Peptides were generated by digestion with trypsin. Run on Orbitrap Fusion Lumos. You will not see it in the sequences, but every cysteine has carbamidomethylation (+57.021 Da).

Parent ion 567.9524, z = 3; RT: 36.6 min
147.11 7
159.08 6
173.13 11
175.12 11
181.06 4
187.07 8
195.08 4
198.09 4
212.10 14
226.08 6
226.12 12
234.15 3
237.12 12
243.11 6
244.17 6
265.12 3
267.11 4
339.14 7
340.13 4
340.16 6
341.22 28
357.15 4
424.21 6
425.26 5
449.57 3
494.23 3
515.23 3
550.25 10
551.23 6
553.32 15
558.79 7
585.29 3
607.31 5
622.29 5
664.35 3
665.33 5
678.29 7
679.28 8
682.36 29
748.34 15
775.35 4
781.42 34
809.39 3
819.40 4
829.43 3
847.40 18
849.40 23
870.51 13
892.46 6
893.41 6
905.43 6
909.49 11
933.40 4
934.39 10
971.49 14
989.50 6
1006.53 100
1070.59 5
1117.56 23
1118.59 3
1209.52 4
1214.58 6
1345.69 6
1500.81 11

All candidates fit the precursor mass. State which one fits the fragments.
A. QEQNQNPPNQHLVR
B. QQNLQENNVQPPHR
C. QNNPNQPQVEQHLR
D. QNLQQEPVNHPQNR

It's C: QNNPNQPQVEQHLR.

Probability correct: 99%
Labelled peaks: 175.12 is y1, 212.10 is int NP, 226.08 is b2-17, 226.12 is int QP, 243.11 is b2, 339.14 is b3-18, 340.13 is b3-17, 340.16 is int PNQ, 357.15 is b3, 425.26 is y3, 494.23 is int VEQH, 553.32 is y4, 558.79 is y9-18^2, 664.35 is y5-18, 665.33 is y5-17, 678.29 is b6-18, 679.28 is b6-17, 682.36 is y5, 775.35 is b7-18, 781.42 is y6, 892.46 is y7-17, 909.49 is y7, 1006.53 is y8, 1117.56 is y9-17, 1345.69 is y11